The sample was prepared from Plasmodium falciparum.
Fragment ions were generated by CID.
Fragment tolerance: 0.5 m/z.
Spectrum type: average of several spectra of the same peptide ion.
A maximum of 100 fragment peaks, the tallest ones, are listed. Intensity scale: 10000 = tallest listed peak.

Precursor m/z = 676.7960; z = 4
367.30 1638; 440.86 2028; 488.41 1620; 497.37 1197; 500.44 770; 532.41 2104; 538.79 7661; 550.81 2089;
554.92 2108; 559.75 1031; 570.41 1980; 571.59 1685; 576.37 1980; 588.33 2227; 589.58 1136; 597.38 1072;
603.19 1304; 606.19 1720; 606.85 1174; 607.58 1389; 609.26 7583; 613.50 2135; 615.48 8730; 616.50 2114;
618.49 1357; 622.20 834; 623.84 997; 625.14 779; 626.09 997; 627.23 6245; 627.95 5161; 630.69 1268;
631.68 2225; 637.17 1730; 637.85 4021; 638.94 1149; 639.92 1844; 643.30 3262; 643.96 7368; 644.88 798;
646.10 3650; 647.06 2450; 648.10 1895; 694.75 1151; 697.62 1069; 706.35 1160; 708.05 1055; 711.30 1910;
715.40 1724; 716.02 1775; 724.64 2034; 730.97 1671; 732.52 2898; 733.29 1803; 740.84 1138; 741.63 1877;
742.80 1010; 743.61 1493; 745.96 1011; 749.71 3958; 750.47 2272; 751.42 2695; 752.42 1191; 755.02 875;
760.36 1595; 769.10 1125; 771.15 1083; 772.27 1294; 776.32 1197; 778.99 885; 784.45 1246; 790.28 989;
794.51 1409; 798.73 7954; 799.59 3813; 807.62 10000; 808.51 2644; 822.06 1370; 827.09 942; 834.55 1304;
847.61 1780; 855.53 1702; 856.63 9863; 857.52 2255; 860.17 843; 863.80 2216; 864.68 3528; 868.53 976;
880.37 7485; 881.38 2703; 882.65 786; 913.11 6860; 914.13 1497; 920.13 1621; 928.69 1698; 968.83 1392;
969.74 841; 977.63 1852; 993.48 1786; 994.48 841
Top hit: NKDETYEIDS(+79.97)TVENDSHDGSLKK (prob. 65%); else NKDETYEIDST(+79.97)VENDSHDGSLKK (prob. 25%)
Assignments, taking the likeliest candidate:
- y5, 532.41
- y7, 784.45
- y11^2, 615.48
- y13^2, 715.40
- y14^2, 798.73
- y15^2, 856.63
- y16^2, 913.11
- y16^3, 609.26
- y17^2, 977.63
- b5, 588.33
- b6, 751.42
- b7, 880.37
- b8, 993.48
- b14^2, 860.17
- y14-H3PO4^3, 500.44
- y15-H3PO4^2, 807.62
- b6 13C, 752.42
- b7 13C, 881.38
- b8 13C, 994.48